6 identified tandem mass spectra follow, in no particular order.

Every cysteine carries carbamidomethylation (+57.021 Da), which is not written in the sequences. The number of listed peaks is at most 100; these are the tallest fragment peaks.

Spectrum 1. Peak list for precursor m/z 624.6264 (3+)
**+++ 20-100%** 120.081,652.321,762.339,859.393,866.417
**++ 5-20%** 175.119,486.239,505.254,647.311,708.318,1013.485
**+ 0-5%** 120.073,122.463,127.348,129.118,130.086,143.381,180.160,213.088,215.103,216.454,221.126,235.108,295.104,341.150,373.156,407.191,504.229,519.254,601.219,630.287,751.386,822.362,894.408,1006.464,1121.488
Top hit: RGGYAFVDFPDQSAADR
Probability correct: 99%
Elemental formula: C82H118N24O27 | Calculated monoisotopic mass: 1870.8598 Da | Precursor error: -1.3 ppm | Protein's organism: Spodoptera frugiperda | Precursor neutral mass: 1870.857 Da | Residues whose order the peaks leave open: R1-A5, S13-D16
Interpreted peaks:
120.081: immonium F
175.119: y1+
213.088: int. PD
215.103: int. VD
235.108: int. YA
373.156: y7-NH3++
505.254: b5+
519.254: y5+
630.287: y6-NH3+
647.311: y6+
652.321: b6+
751.386: b7+
762.339: y7+
859.393: y8+
866.417: b8+
1006.464: y9+
1013.485: b9+
1121.488: y10+

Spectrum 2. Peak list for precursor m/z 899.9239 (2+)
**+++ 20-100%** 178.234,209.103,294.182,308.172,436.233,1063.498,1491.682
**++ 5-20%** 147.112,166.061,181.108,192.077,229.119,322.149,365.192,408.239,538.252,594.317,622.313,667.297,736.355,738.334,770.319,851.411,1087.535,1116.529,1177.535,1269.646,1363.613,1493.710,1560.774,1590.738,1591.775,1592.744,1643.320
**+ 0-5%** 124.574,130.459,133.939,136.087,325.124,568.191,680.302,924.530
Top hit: AHVGAWNPDLAEEDFK
Probability correct: 99%
Elemental formula: C81H115N21O26 | Calculated monoisotopic mass: 1797.8322 Da | Precursor error: +0.6 ppm | Protein's organism: Trichoplusia ni | Precursor neutral mass: 1797.833 Da | Residues whose order the peaks leave open: A1-H2, P8-D9, E13-D14
Interpreted peaks:
147.112: y1+
181.108: a2+
209.103: b2+
229.119: int. DL
294.182: y2+
308.172: b3+
365.192: b4+
408.239: a5+
436.233: b5+
538.252: y4+
594.317: a6+
622.313: b6+
667.297: y5+
736.355: b7+
738.334: y6+
851.411: y7+
1063.498: y9+
1177.535: y10+
1363.613: y11+
1491.682: y13+
1590.738: y14+

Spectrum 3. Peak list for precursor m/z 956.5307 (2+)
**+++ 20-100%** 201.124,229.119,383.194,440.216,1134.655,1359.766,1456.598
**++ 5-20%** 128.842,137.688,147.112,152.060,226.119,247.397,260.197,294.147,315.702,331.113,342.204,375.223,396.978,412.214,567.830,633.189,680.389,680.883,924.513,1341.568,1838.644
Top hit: [Gln->pyro-Glu]-QTVAGLPQPIHEGIDILK
Probability correct: 90%
Elemental formula: C87H142N22O26 | Calculated monoisotopic mass: 1911.0466 Da | Precursor error: +0.1 ppm | Protein's organism: Trichoplusia ni | Precursor neutral mass: 1911.047 Da | Residues whose order the peaks leave open: Q1-A4, P7-Q8, P9-I10, H11-I16
Interpreted peaks:
147.112: y1+
201.124: int. TV
226.119: int. PQ
229.119: int. ID
260.197: y2+
294.147: b3-H2O+
342.204: int. IDI
383.194: b4+
440.216: b5+
567.830: y10++
680.389: y12++
924.513: y8+
1134.655: y10+
1359.766: y12+

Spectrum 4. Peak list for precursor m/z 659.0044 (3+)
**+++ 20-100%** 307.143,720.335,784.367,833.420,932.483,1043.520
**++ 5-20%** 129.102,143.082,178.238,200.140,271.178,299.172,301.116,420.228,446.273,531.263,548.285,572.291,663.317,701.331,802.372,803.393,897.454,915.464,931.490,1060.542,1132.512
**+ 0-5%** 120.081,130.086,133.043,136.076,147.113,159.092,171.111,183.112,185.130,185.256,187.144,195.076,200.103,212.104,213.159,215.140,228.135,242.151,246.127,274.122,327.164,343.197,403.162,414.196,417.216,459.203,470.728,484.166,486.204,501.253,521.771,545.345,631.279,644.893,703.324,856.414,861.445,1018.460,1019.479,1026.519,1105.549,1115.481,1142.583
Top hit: AAGVCLETLQVLGDQLCK
Probability correct: 99%
Elemental formula: C83H143N23O28S2 | Calculated monoisotopic mass: 1973.9914 Da | Precursor error: -0.0 ppm | Protein's organism: Trichoplusia ni | Precursor neutral mass: 1973.991 Da | Residues whose order the peaks leave open: none
Interpreted peaks:
129.102: y1-H2O+
130.086: y1-NH3+
133.043: immonium C(cam)
143.082: b2+
147.113: y1+
171.111: int. LG
187.144: int. TL-CO
200.103: b3+
200.140: int. QV-CO
213.159: int. VL
215.140: int. TL
228.135: int. QV
242.151: int. LQ
246.127: int. CL-CO
271.178: a4+
274.122: int. CL
299.172: b4+
301.116: int. GDQ
307.143: y2+
343.197: int. TLQ
403.162: int. CLE
414.196: int. LGDQ
417.216: y7++
420.228: y3+
459.203: b5+
521.771: y9-H2O++
531.263: y4-NH3+
548.285: y4+
572.291: b6+
663.317: y5+
701.331: b7+
720.335: y6+
784.367: b8-H2O+
802.372: b8+
833.420: y7+
897.454: b9-H2O+
915.464: b9+
932.483: y8+
1043.520: b10+
1060.542: y9+
1142.583: b11+

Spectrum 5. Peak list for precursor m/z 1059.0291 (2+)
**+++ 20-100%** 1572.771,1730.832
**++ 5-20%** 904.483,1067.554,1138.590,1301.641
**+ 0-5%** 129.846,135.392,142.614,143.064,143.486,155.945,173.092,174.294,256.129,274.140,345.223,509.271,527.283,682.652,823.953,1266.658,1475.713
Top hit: TATLGTPSSYAYTSSGNLLGR
Probability correct: 99%
Elemental formula: C91H145N25O33 | Calculated monoisotopic mass: 2116.0437 Da | Precursor error: -0.0 ppm | Protein's organism: Trichoplusia ni | Precursor neutral mass: 2116.044 Da | Residues whose order the peaks leave open: T1-A2, G5-T6, T13-L18, L19-R21
Interpreted peaks:
173.092: b2+
256.129: b3-H2O+
274.140: b3+
345.223: y3+
527.283: b6-H2O+
904.483: y9+
1067.554: y10+
1138.590: y11+
1301.641: y12+
1475.713: y14+
1572.771: y15+
1730.832: y17+

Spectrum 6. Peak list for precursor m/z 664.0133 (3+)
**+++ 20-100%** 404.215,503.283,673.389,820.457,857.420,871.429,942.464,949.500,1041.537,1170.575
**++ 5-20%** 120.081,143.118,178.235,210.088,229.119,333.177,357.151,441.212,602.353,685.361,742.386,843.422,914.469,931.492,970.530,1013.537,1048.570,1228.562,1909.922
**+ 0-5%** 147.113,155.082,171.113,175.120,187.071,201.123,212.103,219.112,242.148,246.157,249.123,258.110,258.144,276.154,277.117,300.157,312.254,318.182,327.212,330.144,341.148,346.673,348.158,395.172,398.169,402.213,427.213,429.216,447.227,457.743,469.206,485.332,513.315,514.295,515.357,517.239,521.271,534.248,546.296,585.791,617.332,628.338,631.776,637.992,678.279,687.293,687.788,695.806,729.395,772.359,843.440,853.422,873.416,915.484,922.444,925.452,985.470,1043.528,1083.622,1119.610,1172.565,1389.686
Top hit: AVRSVGDGEAVEFAVVAGEK
Probability correct: 99%
Elemental formula: C86H140N24O30 | Calculated monoisotopic mass: 1989.0167 Da | Precursor error: +0.7 ppm | Precursor neutral mass: 1989.018 Da | Residues whose order the peaks leave open: A1-V2, S4-V5, G6-D7
Interpreted peaks:
120.081: immonium F
143.118: a2+
147.113: y1+
171.113: b2+
187.071: int. GE
201.123: int. VE-CO
219.112: int. FA
229.119: int. VE
249.123: int. EF-CO
258.110: int. GEA
258.144: y2-H2O+
276.154: y2+
277.117: int. EF
300.157: int. EAV
318.182: int. FAV
327.212: b3+
330.144: int. EFA-H2O
333.177: y3+
348.158: int. EFA
404.215: y4+
427.213: b9-H2O++
447.227: int. AVEF
503.283: y5+
513.315: b5+
521.271: b11++
585.791: b12++
602.353: y6+
673.389: y7+
685.361: b7+
742.386: b8+
820.457: y8+
853.422: b9-H2O+
871.429: b9+
914.469: a10+
931.492: y9-H2O+
942.464: b10+
949.500: y9+
1013.537: a11+
1041.537: b11+
1048.570: y10+
1119.610: y11+
1170.575: b12+

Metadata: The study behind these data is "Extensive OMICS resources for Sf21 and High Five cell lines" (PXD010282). Species in the dataset: Spodoptera frugiperda and Trichoplusia ni. Digestion of the proteins employed trypsin. Where isotope peaks gave a fragment's charge, it was converted to its singly charged m/z.